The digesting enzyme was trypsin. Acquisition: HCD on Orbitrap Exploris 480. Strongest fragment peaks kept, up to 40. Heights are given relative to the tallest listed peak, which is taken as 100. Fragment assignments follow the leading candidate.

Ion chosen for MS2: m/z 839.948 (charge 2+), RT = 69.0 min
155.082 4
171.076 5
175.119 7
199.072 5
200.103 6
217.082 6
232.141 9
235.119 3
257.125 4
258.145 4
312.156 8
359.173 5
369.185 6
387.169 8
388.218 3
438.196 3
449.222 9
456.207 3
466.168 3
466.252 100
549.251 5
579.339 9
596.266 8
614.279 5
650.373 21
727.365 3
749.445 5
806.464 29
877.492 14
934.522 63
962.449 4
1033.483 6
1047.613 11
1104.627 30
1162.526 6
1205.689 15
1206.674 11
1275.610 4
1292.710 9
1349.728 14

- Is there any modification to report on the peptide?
  None to report.

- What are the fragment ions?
  y1 +R 175.12
y2 +G 232.14
y4 +PH 466.25
y5 +I 579.34
y6 +A 650.37
y7 +V 749.45
y8 +G 806.46
y9 +A 877.49
y10 +G 934.52
y11 +L 1047.61
y12 +G 1104.63
y13 +T 1205.69
y14 +S 1292.71
y15 +G 1349.73
b2 +ES 217.08
y4-NH3 449.22
b2-H2O 199.07
b3-H2O 312.16
b5-H2O 456.21
b7-H2O 614.28
b8-H2O 727.37
internal-PH 235.12
internal-SLG 258.15

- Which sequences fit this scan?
  ESLGSTGLGAGVAIPHGR - confident
Probably co-isolated: QAGFIEADANLSDAEK, charge 2, m/z 839.90; its peaks: b2 200.10, b3 257.13, y5 549.25, y9 962.45, y10 1033.48, y11 1162.53, y12 1275.61